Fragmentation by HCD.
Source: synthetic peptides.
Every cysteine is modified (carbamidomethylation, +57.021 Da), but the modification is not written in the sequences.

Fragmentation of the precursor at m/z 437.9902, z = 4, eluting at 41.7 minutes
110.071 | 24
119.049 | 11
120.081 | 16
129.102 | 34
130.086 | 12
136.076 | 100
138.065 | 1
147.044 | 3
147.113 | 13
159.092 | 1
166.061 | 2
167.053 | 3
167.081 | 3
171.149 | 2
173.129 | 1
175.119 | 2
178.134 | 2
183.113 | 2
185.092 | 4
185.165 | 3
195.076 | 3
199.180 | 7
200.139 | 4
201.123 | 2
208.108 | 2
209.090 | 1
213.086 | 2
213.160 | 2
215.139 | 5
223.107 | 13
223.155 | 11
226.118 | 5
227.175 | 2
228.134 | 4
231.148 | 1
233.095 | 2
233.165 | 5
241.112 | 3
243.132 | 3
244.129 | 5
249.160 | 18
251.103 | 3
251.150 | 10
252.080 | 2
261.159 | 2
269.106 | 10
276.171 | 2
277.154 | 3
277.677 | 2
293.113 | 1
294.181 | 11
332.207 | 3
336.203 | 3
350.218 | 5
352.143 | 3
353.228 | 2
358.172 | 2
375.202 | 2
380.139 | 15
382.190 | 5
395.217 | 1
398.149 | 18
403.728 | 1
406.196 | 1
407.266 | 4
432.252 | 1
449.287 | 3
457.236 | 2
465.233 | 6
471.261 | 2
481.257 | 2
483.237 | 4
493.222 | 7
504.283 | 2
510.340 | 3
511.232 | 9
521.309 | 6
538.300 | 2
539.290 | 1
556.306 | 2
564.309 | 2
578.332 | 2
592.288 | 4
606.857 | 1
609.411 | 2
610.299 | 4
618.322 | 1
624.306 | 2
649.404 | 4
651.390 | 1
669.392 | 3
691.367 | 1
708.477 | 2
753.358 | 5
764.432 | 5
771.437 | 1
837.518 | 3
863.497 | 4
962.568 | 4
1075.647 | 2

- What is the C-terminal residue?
  Lysine [K].

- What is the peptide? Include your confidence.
  YIEMHIVVDKNLFK, 0.99

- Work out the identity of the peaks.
  y1 (147.11), y2 (294.18), y3 (407.27), y4 (521.31), y4++ (261.16), y5 (649.40), y6 (764.43), y7 (863.50), y7++ (432.25), y8 (962.57), y9 (1075.65), y10++ (606.86), b2 (277.15), b3 (406.20), y1-H2O (129.10), y1-NH3 (130.09), y2-H2O (276.17), y4-NH3 (504.28), a2 (249.16), internal-IV-CO (185.17), internal-NL-CO (200.14), internal-IV (213.16), internal-IE-CO (215.14), internal-HI-CO (223.16), internal-NL (228.13), internal-MH-CO (241.11), internal-IE (243.13), internal-DK (244.13), internal-HI (251.15), internal-MH (269.11), internal-HIV (350.22), internal-DKN (358.17), internal-NLF (375.20), internal-EMH-H2O (380.14), internal-MHI (382.19), internal-EMH (398.15), internal-HIVV (449.29), internal-MHIV (481.26), internal-IEMH (511.23), imm H (110.07), imm F (120.08), imm Y (136.08)

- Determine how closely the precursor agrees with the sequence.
  Error in ppm: -0.8 (calculated m/z 437.9906).

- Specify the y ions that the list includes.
  y1, y2, y3, y4, y5, y6, y7, y8, y9 and y10.

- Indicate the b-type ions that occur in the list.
  b2 and b3.